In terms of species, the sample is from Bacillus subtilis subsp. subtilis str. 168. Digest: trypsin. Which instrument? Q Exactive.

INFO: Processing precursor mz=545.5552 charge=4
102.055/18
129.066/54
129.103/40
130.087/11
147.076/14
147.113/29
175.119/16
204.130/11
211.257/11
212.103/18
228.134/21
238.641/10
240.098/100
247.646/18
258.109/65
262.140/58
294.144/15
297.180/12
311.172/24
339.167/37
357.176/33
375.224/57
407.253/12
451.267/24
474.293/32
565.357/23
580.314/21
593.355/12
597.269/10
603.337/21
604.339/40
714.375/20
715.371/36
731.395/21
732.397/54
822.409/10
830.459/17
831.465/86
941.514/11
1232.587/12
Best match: RLHSVIIKPSPENQEYIR
Probability: 0.90
Elemental formula: C97H159N29O28
Theoretical neutral mass: 2178.1909 Da
Matched intensity: 18%
Backbone bonds with an ion: 8 of 17
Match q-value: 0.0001
Taxon: Bacillus subtilis
Observed mass: 2178.192 Da
Annotation:
102.06,imm(E)
175.12,y1
204.13,b3²⁺
238.64,b4-H2O²⁺
247.65,b4²⁺
297.18,b5²⁺
407.25,b3
451.27,y3
565.36,a5
580.31,y4
593.36,b5
822.41,y6
1232.59,y10